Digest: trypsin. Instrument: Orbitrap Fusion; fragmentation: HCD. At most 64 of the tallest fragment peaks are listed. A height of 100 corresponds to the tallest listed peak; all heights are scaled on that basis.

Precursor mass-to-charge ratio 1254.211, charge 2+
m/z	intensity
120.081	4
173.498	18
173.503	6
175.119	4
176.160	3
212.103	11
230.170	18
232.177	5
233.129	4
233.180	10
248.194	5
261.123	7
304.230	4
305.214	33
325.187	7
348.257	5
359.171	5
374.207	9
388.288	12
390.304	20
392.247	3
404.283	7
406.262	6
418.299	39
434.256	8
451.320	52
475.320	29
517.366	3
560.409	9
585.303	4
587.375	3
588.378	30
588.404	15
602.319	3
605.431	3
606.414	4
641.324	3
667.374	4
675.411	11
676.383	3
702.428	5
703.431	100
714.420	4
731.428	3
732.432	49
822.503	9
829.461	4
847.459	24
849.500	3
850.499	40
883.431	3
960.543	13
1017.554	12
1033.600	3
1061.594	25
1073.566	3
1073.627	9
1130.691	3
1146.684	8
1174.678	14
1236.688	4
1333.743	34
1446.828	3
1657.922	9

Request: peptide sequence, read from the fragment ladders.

Charge 2+ and m/z 1254.211 put the neutral mass of the precursor at 2506.407 Da.

y fragments, read from the C-terminus, starting with one water and one proton (19.018):
y1 451.320: +432.302 = K(+304.21)
y2 588.378: +137.058 = H
y3 675.411: +87.033 = S
y4 732.432: +57.021 = G
y5 847.459: +115.027 = D
y6 960.543: +113.084 = L/I
y7 1073.627: +113.084 = L/I
y8 1236.688: +163.061 = Y
y9 1333.743: +97.055 = P
y10 1446.828: +113.085 = L/I
y12 1657.922: +211.094 = a gap that fits N + P (order open)
From the final y ion to the whole peptide (MH+): 849.49 = a stretch of undetermined residues

b series, N-terminal end first, starting from the mass of a proton (1.007):
b1 418.299: +417.292 = L/I with the terminal +304.21
b2 475.320: +57.021 = G
b3 588.404: +113.084 = L/I
b4 703.431: +115.027 = D
b5 850.499: +147.068 = F
b7 1061.594: +211.095 = a gap that fits N + P (order open)
b8 1174.678: +113.084 = L/I

Combined: [TMTpro]-LGLDF{211.095}LPYLLDGSHK[TMTpro]. These steps give only the mass of each gap. Read L as L or I.

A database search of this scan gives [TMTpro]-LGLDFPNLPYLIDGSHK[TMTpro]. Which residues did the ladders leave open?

PN accounts for the 211.095 gap (calc. 211.096).
The whole peptide comes to 2506.408 Da, against 2506.407 measured.

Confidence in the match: almost certain, 99%
Interpreted peaks: 703.431 b4 | 451.320 y1 | 732.432 y4 | 850.499 b5 | 418.299 b1 | 1333.743 y9 | 305.214 whole tag | 588.378 y2 | 475.320 b2 | 1061.594 b7 | 847.459 y5 | 390.304 a1 | 588.404 b3 | 1174.678 b8 | 960.543 y6 | 675.411 y3 | 212.103 int(PN) | 374.207 int(LPY) | 1657.922 y12 | 822.503 a5 | 560.409 a3 | 1073.627 y7 | 1146.684 a8 | 325.187 int(PNL) | 261.123 int(PY) | 359.171 int(FPN) | 120.081 Imm-F | 714.420 y4-18 | 585.303 int(PNLPY) | 233.129 int(PY-28) | 667.374 y9^2 | 1236.688 y8 | 829.461 y12^2 | 1033.600 a7 | 602.319 int(PYLID) | 1446.828 y10